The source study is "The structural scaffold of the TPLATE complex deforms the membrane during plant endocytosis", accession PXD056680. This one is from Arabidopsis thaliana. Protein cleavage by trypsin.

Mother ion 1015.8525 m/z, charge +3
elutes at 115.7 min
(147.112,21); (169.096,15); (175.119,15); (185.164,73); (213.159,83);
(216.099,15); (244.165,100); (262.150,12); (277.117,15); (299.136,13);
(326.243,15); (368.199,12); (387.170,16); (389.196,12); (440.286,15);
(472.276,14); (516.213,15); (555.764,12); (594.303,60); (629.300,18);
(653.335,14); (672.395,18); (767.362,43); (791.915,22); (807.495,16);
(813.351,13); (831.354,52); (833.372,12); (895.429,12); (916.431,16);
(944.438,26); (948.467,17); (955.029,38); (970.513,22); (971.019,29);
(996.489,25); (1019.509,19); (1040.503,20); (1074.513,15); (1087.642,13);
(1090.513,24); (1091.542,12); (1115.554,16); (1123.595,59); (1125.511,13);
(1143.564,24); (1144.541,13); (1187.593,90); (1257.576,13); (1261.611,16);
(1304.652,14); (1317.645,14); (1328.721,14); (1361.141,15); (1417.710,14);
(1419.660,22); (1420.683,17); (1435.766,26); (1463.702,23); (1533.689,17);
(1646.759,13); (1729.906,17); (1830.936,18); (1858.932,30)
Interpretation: VIINPNRPSTQTNFFEPAAM[Oxidation]ESIDIPK
Estimated probability: 0.99
Mods: oxidation on M20
Molecular formula: C135H213N35O43S
Calculated monoisotopic mass: 3044.5277 Da
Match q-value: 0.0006
Observed mass: 3044.536 Da
Residues whose order the peaks leave open: V1-I2, P5-R7, P8-N13, P17-A18, M20-E21, S22-I23, D24-I25
Annotation: 147.112: y1, 169.096: PA internal, 185.164: a2, 213.159: b2, 216.099: TN internal, 244.165: y2, 277.117: FE internal, 326.243: b3, 387.170: PAAM[Oxidation] internal, 440.286: b4, 472.276: y4, 516.213: PAAM[Oxidation]E internal, 594.303: y11++, 653.335: PNRPST internal, 672.395: y6, 791.915: b14++, 807.495: b7, 948.467: y8, 1019.509: y9, 1123.595: y11-CH4SO, 1187.593: y11, 1435.766: b13, 1463.702: y13, 1729.906: b15, 1830.936: a16, 1858.932: b16